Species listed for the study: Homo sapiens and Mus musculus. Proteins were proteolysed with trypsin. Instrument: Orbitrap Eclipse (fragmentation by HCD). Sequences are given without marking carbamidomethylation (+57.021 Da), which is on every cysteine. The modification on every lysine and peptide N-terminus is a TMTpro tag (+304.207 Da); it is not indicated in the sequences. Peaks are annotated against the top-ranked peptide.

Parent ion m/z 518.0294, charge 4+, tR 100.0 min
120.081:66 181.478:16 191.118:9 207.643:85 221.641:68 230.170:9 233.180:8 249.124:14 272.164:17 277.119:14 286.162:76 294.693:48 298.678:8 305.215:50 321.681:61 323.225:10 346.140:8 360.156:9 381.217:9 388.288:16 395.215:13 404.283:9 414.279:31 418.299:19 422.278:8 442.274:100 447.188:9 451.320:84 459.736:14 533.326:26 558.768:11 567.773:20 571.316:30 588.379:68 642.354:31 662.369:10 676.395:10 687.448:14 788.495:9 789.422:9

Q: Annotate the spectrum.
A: 451.320 y1; 588.379 y2; 294.693 y2^2+; 687.448 y3; 788.495 y4; 442.274 b1; 221.641 b1^2+; 571.316 b2; 286.162 b2^2+; 642.354 b3; 321.681 b3^2+; 789.422 b4; 395.215 b4^2+; 459.736 b5^2+; 567.773 b7^2+; 558.768 b7-18^2+; 414.279 a1; 249.124 internal-FT; 277.119 internal-FE; 120.081 imm(F); 305.215 tag ion

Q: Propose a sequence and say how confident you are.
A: HEAFETDFTVHK
Estimated probability: 0.99

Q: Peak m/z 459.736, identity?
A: m/z 459.736 is labelled b5^2+, which refers to the first 5 residues (HEAFE), charge 2+.

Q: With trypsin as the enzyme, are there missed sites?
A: None.